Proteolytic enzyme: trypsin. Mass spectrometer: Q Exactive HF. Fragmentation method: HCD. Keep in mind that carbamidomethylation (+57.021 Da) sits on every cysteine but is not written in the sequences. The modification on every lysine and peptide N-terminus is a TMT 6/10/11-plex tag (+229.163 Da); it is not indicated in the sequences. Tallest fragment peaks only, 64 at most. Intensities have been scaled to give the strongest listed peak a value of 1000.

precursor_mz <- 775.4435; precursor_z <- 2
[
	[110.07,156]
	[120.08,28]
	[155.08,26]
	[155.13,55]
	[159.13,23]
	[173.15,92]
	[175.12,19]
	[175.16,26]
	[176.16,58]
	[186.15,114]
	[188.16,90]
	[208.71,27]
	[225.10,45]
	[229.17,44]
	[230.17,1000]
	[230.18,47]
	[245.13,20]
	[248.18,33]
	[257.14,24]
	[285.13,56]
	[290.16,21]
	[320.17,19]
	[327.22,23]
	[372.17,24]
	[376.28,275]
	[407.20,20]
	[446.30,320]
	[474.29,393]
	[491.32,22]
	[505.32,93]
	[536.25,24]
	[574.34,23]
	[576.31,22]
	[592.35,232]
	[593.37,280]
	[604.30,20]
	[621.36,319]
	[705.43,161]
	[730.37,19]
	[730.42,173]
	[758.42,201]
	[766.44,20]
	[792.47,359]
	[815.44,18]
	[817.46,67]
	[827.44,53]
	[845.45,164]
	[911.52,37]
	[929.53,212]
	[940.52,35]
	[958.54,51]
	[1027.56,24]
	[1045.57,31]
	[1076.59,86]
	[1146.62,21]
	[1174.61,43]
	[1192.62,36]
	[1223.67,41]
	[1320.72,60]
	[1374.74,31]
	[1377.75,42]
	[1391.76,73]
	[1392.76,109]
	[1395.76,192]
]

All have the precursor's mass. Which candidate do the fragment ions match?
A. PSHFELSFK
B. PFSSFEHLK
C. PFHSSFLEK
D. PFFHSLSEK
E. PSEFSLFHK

(D)
The counts of b and y ions that match are 7 for A, 6 for B, 8 for C, 16 for D and 4 for E.

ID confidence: confident
Peak assignments: 230.17 [whole tag]; 474.29 [b2]; 792.47 [y5]; 446.30 [a2]; 621.36 [b3]; 593.37 [a3]; 376.28 [y1]; 592.35 [y3]; 929.53 [y6]; 758.42 [b4]; 730.42 [a4]; 845.45 [b5]; 705.43 [y4]; 110.07 [imm(H)]; 505.32 [y2]; 1076.59 [y7]; 817.46 [a5]; 285.13 [int FH]; 827.44 [b5-H2O]; 958.54 [b6]; 225.10 [int HS]; 1174.61 [b8]; 1223.67 [y8]; 911.52 [y6-H2O]; 940.52 [b6-H2O]; 1045.57 [b7]; 120.08 [imm(F)]; 372.17 [int FHS]; 257.14 [int FH-CO]; 1027.56 [b7-H2O]; 574.34 [y3-H2O]; 327.22 [b1]; 1146.62 [a8]; 766.44 [precursor-H2O 2+]